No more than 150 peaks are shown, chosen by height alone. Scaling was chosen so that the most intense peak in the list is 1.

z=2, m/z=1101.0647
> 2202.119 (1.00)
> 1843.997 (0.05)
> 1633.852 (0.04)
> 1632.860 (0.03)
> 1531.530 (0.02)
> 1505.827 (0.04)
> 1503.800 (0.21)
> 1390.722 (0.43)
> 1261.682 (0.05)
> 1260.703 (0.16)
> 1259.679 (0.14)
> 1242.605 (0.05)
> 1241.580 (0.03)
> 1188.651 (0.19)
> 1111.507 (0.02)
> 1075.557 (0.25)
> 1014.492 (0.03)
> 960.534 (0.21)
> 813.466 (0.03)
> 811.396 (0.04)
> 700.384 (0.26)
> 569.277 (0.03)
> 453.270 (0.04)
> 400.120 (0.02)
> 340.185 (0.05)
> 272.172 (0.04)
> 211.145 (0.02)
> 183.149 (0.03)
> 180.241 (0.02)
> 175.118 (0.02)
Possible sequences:
- C(pyrocam)SKPLELMAIDFLPSMLPR	70%
Assignments: 175.12: y1 | 272.17: y2 | 700.38: y6 | 813.47: y7 | 960.53: y8 | 1075.56: y9 | 1188.65: y10 | 1259.68: y11 | 1390.72: y12 | 1503.80: y13 | 1632.86: y14 | 569.28: b5 | 811.40: b7 | 1241.58: b11 | 183.15: int. PL-CO | 211.15: int. PL | 340.19: int. PLE | 453.27: int. PLEL | 1633.85: y14 13C

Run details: Origin (species): Nematostella vectensis. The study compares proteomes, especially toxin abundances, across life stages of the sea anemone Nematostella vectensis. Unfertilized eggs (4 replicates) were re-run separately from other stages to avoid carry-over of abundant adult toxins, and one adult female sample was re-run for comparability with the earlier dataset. The sample was digested using trypsin. MS instrument: Q Exactive. Fragments with a clear isotope pattern were recalculated as singly charged ions.